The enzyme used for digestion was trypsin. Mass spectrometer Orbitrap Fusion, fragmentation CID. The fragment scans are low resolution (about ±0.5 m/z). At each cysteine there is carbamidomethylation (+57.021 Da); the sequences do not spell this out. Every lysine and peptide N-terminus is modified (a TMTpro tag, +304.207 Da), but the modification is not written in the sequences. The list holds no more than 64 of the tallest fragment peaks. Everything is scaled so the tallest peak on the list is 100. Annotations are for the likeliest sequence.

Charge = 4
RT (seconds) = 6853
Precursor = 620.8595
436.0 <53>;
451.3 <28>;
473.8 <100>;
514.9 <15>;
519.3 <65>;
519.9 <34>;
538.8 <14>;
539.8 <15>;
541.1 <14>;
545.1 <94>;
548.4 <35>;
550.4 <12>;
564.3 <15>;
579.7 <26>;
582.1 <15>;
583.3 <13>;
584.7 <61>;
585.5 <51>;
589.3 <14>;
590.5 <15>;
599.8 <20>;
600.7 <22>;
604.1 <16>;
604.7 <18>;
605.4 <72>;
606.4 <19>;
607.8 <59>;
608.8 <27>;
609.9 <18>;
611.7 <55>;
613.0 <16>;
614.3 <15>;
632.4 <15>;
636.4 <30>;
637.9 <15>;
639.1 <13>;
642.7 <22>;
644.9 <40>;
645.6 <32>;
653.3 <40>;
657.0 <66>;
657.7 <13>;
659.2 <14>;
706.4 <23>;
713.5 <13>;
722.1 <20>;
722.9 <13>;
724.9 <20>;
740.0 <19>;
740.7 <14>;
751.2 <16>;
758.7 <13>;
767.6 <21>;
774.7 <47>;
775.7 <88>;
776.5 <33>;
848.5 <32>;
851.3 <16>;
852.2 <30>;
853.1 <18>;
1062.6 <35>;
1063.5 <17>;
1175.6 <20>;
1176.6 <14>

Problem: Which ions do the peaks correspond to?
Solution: 451.3 is y(1) | 548.4 is y(2) | 605.4 is y(3) | 473.8 is y(7) 3+ | 767.6 is y(8) 2+ | 545.1 is y(9) 3+ | 636.4 is b(3) | 848.5 is b(5) | 1062.6 is b(7) | 1175.6 is b(8) | 657.0 is b(9) 2+ | 713.5 is b(10)-H2O 2+ | 606.4 is y(3) isotope | 1063.5 is b(7) isotope | 1176.6 is b(8) isotope

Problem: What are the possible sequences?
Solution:
- ISMPDVDLHMKGPK	99%

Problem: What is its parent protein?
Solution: Neuroblast differentiation-associated protein AHNAK (AHNAK, Q09666), residues 946 to 959.